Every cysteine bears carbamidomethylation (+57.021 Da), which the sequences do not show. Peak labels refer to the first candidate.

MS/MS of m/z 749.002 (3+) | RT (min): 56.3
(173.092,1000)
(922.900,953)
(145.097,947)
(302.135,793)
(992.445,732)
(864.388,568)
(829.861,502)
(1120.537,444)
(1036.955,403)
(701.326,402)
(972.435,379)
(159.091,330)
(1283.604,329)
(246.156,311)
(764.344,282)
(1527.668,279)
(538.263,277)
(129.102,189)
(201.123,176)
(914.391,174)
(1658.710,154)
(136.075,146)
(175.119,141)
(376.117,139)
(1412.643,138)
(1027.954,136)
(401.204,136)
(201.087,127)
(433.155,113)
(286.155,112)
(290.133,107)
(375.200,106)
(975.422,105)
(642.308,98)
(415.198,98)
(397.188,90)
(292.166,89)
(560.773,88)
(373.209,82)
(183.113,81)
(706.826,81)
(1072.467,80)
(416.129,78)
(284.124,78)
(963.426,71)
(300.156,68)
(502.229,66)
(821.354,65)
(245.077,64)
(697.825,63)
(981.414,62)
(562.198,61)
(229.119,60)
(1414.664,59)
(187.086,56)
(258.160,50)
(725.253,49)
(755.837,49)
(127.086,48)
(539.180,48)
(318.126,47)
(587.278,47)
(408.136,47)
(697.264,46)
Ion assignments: 175.119 is y_1 +R, 246.156 is y_2 +A, 375.200 is y_3 +E, 538.263 is y_4 +Y, 701.326 is y_5 +Y, 864.388 is y_6 +Y, 992.445 is y_7 +Q, 1120.537 is y_8 +K, 560.773 is y_8++, 1283.604 is y_9 +Y, 642.308 is y_9++, 1412.643 is y_10 +E, 706.826 is y_10++, 1527.668 is y_11 +D, 764.344 is y_11++, 1658.710 is y_12 +M, 829.861 is y_12++, 922.900 is y_13++ +W, 972.435 is y_14++ +V, 1036.955 is y_15++ +E, 1072.467 is y_16++ +A, 173.092 is b_2 +TA, 302.135 is b_3 +E, 401.204 is b_4 +V, 587.278 is b_5 +W, 975.422 is y_7-NH3, 697.825 is y_10-H2O++, 755.837 is y_11-NH3++, 821.354 is y_12-NH3++, 914.391 is y_13-NH3++, 963.426 is y_14-H2O++, 1027.954 is y_15-H2O++, 284.124 is b_3-H2O, 145.097 is a_2, 373.209 is a_4, 201.087 is AE internal, 201.123 is EV-CO internal, 229.119 is EV internal, 245.077 is DE internal, 258.160 is VW-CO internal, 286.155 is VW internal, 290.133 is WM-CO internal, 292.166 is YK internal, 300.156 is AEV internal, 318.126 is WM internal, 376.117 is MDE internal, 397.188 is EVW-H2O internal, 408.136 is DEY internal, 415.198 is EVW internal, 433.155 is WMD internal, 539.180 is MDEY internal, 562.198 is WMDE internal, 136.075 is imm. Y, 159.091 is imm. W
Likeliest peptide: TAEVWMDEYKQYYYEAR [confident]
Modifications: none
Share of listed intensity explained: 94%
From protein: Polypeptide N-acetylgalactosaminyltransferase 16 (GALNT16, Q8N428)
Position in protein: 370-386
Protein's organism: Homo sapiens
Precursor neutral mass: 2243.984 Da
Stretches of unproven order: none

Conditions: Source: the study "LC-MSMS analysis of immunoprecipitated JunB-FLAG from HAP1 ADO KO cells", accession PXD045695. The origin of the sample is Homo sapiens. The sample: strain: HAP1; material: cells; genotype: ADO knockout, transfected with JUNB-FLAG plasmid; health: chronic myelogenous leukemia derived cell line; treatment: non-targeting control siRNA; dose: 25 nM siRNA; medium: IMDM; extract: JUNB-FLAG immunoprecipitation (Flag-Trap), Arg-C digest. Instrument used: Orbitrap Eclipse. Fragmentation used: HCD.